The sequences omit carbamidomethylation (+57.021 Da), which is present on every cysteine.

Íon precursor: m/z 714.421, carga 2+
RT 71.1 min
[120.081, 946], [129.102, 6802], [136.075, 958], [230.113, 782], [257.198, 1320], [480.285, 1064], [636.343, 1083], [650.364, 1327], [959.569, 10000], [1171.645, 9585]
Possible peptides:
* KKPDPLIYNLAR	very likely
Formula: C66H110N18O17
Calculated monoisotopic mass: 1426.8296 Da
Share of listed intensity explained: 75%
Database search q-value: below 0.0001
From protein: Uncharacterized protein (CHLRE_14g623000v5, A0A2K3CY49)
Protein positions: 225-236
Observed mass: 1426.827 Da
Order not fixed by the main ion series: P3-D4, P5-I7, Y8-R12
Peak assignments:
[120.081, 946] [?], [129.102, 6802] [?], [136.075, 958] [imm(Y)], [230.113, 782] [?], [257.198, 1320] [b_2], [480.285, 1064] [y_8(2+)], [636.343, 1083] [y_5], [650.364, 1327] [y_11(2+)], [959.569, 10000] [y_8], [1171.645, 9585] [y_10]

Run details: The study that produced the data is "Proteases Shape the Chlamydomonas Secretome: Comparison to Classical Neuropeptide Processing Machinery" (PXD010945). Sample organism: Chlamydomonas reinhardtii. Sample details: material: soluble secretome of mating gametes; extract: SDS-PAGE gel slice, tryptic digest. The proteins underwent trypsin digestion. Instrument | Orbitrap Fusion.